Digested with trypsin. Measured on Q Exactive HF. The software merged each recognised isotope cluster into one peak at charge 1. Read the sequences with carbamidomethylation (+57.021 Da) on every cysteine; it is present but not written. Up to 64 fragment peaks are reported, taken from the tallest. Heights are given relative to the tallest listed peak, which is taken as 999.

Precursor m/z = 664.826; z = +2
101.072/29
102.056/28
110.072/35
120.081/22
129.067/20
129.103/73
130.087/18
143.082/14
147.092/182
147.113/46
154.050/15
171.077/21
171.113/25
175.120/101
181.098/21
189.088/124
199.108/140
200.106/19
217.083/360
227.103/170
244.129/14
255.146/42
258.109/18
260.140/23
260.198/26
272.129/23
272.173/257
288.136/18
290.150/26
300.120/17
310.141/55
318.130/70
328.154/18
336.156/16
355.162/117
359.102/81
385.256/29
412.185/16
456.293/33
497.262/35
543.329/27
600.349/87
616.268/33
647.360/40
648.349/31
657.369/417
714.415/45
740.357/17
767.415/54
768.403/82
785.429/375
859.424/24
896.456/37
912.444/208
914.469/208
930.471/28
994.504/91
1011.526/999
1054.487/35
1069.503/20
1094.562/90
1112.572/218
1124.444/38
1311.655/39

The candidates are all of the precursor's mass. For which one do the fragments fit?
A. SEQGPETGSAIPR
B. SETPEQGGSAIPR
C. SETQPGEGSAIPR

Which one? B, SETPEQGGSAIPR. The matched b and y ions number 8 for A, 13 for B and 10 for C.

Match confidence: 99%
Peak identities: Imm-Q (101.07) | Imm-E (102.06) | int TP-CO (171.11) | y(1) (175.12) | int TP-H2O (181.10) | a(2) (189.09) | int TP (199.11) | b(2) (217.08) | int PE (227.10) | y(2)-NH3 (255.15) | int EQ (258.11) | y(2) (272.17) | b(3)-H2O (300.12) | int ETP-H2O (310.14) | b(3) (318.13) | int ETP (328.15) | int PEQ (355.16) | y(3) (385.26) | int PEQG (412.19) | y(4) (456.29) | y(10)-H2O++ (497.26) | y(5) (543.33) | y(6) (600.35) | y(7) (657.37) | y(8)-H2O (767.42) | y(8)-NH3 (768.40) | y(8) (785.43) | y(9)-H2O (896.46) | y(9) (914.47) | y(10)-NH3 (994.50) | y(10) (1011.53) | y(11)-H2O (1094.56) | y(11) (1112.57)